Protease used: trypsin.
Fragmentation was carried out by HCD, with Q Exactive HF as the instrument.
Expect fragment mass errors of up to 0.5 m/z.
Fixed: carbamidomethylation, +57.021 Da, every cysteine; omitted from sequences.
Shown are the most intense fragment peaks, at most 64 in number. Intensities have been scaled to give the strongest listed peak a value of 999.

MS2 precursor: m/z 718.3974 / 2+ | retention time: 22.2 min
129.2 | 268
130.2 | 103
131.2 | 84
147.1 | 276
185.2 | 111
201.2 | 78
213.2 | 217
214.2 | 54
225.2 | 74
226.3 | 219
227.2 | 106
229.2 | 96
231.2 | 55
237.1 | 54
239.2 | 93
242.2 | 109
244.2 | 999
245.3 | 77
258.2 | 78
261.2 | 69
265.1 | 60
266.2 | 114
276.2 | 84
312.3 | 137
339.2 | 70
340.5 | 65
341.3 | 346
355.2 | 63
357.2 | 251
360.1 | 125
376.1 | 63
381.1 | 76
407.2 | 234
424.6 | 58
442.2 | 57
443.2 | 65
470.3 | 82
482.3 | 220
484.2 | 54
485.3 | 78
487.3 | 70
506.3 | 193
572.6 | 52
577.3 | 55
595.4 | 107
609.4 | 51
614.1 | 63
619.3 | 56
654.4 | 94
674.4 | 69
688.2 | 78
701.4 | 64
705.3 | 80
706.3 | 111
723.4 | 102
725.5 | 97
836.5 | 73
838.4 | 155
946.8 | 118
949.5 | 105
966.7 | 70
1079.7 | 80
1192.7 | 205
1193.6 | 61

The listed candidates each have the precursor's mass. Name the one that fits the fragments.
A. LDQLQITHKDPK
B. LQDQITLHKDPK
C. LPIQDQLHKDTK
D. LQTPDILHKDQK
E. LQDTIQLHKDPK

A: LDQLQITHKDPK. Matched b and y fragment ions: 13 for A, 10 for B, 1 for C, 2 for D and 8 for E.

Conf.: 99%
Peak identities: 147.1 y1, 244.2 y2, 487.3 y4, 725.5 y6, 838.4 y7, 1079.7 y9, 229.2 b2, 357.2 b3, 470.3 b4, 949.5 b8, 1192.7 b10, 129.2 y1-18, 226.3 y2-18, 341.3 y3-18, 595.4 y10-18^2+, 339.2 b3-18, 201.2 a2, 442.2 a4, 1193.6 b10 iso1